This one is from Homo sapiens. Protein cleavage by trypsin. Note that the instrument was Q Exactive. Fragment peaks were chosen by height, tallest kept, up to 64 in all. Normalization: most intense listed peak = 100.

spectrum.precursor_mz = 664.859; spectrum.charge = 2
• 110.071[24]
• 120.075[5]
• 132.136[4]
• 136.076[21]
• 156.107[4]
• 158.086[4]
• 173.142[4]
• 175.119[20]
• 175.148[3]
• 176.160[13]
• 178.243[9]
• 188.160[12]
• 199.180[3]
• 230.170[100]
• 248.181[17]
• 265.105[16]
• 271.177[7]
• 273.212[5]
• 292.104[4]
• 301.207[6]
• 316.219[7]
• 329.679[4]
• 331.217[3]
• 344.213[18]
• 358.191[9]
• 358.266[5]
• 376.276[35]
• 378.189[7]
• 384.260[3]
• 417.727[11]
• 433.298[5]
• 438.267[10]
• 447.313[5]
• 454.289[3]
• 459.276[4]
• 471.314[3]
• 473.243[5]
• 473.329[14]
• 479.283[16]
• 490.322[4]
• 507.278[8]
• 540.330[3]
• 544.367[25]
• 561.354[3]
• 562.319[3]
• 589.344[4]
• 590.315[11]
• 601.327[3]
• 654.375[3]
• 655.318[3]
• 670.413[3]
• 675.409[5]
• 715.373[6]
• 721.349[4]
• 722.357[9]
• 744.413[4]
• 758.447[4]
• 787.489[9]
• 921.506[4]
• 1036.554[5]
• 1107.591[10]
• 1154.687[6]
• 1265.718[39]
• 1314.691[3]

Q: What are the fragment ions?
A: 230.170: intact tag | 376.276: y1 | 544.367: y3 | 136.076: Imm-Y | 344.213: b1 | 479.283: a2 | 590.315: b3-CH4SO | 507.278: b2 | 316.219: a1 | 358.266: y1-H2O | 447.313: y2 | 675.409: y4 | 758.447: y5-CH4SO | 921.506: y6-CH4SO

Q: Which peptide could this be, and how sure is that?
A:
1. [+229.1629]-NYM[+15.9949]MPAK[+229.1629] (near certain)